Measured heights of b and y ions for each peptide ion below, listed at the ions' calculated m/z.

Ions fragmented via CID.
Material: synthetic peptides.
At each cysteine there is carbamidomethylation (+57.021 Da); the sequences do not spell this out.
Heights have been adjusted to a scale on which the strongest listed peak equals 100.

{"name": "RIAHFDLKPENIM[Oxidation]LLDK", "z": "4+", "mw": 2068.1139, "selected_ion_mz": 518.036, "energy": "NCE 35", "productMz": [239.648, 262.140, 313.182, 341.230, 370.696, 374.717, 375.224, 403.224, 427.238, 441.239, 478.288, 478.933, 482.262, 488.308, 491.285, 527.945, 531.285, 544.786, 565.640, 576.971, 603.334, 604.333, 608.834, 635.343, 641.677, 661.354, 665.376, 717.896, 722.889, 740.384, 748.427, 791.414, 796.424, 847.956, 853.468, 862.470, 1088.566], "rel_int": [42.1, 15.8, 21.1, 36.8, 63.1, 5.3, 15.8, 15.8, 21.1, 10.5, 100.0, 52.6, 5.3, 31.6, 15.8, 42.1, 31.6, 26.3, 47.4, 10.5, 10.5, 15.8, 15.8, 47.4, 10.5, 31.6, 47.4, 26.3, 68.4, 10.5, 15.8, 31.6, 73.7, 31.6, 15.8, 10.5, 26.3], "ion": ["b4^2+", "y2", "b5^2+", "b3", "b6^2+", "y6^2+", "y3", "b10^3+", "b7^2+", "b11^3+", "b4", "b12^3+", "y12^3+", "y4", "b8^2+", "b13^3+", "y13^3+", "y9^2+", "b14^3+", "y14^3+", "b15^3+", "b10^2+", "y10^2+", "y5", "b16^3+", "b11^2+", "y11^2+", "b12^2+", "y12^2+", "b6", "y6", "b13^2+", "y13^2+", "b14^2+", "b7", "y7", "y9"]}

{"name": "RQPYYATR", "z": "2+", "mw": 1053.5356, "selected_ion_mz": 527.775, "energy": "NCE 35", "productMz": [175.119, 276.167, 285.167, 347.204, 354.677, 385.695, 390.195, 440.719, 449.725, 510.267, 545.283, 673.330, 708.346, 770.383, 779.383, 880.431, 898.442], "rel_int": [28.0, 4.0, 20.0, 6.0, 2.0, 3.0, 3.0, 15.0, 6.0, 40.0, 15.0, 5.0, 29.0, 100.0, 42.0, 49.0, 69.0], "ion": ["y1", "y2", "b2", "y3", "b5^2+", "y6^2+", "b6^2+", "b7^2+", "y7^2+", "y4", "b4", "y5", "b5", "y6", "b6", "b7", "y7"]}

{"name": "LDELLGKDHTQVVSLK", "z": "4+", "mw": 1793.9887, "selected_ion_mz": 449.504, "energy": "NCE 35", "productMz": [229.118, 347.229, 358.161, 374.865, 387.740, 417.551, 471.245, 479.952, 511.269, 512.607, 522.966, 545.366, 550.302, 561.793, 606.341, 662.883, 673.424, 675.357, 719.425, 768.407], "rel_int": [3.0, 1.0, 2.0, 1.0, 2.0, 2.0, 1.0, 4.0, 6.0, 1.0, 27.0, 3.0, 4.0, 100.0, 3.0, 4.0, 1.0, 1.0, 2.0, 2.0], "ion": ["b2", "y3", "b3", "b10^3+", "y7^2+", "b11^3+", "b4", "y13^3+", "b9^2+", "b14^3+", "y14^3+", "y5", "b15^3+", "b10^2+", "y11^2+", "y12^2+", "y6", "b12^2+", "y13^2+", "b14^2+"]}

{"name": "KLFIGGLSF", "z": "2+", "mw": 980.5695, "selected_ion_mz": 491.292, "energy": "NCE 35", "productMz": [166.086, 242.186, 253.118, 366.202, 389.255, 408.753, 423.224, 480.245, 502.339, 559.360, 593.329, 616.382, 729.466, 740.398, 816.498], "rel_int": [41.0, 7.0, 67.0, 4.0, 27.0, 13.0, 5.0, 48.0, 62.0, 10.0, 34.0, 7.0, 93.0, 17.0, 100.0], "ion": ["y1", "b2", "y2", "y3", "b3", "b8^2+", "y4", "y5", "b4", "b5", "y6", "b6", "b7", "y7", "b8"]}

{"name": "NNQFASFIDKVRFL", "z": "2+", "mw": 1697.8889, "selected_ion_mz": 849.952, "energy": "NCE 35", "productMz": [279.170, 357.152, 435.271, 445.777, 504.220, 534.340, 562.827, 575.257, 583.285, 598.345, 632.820, 662.289, 671.880, 710.870, 735.909, 777.462, 784.404, 792.930, 809.358, 890.546, 922.442, 1037.469, 1124.646, 1165.564, 1195.683, 1264.632, 1342.752, 1470.810], "rel_int": [4.2, 18.9, 46.3, 2.1, 18.9, 31.6, 5.3, 9.5, 2.1, 2.1, 6.3, 100.0, 9.5, 67.4, 29.5, 54.7, 64.2, 34.7, 15.8, 40.0, 12.6, 57.9, 79.0, 4.2, 83.2, 31.6, 50.5, 13.7], "ion": ["y2", "b3", "y3", "y7^2+", "b4", "y4", "y9^2+", "b5", "b10^2+", "y10^2+", "b11^2+", "b6", "y11^2+", "b12^2+", "y12^2+", "y6", "b13^2+", "y13^2+", "b7", "y7", "b8", "b9", "y9", "b10", "y10", "b11", "y11", "y12"]}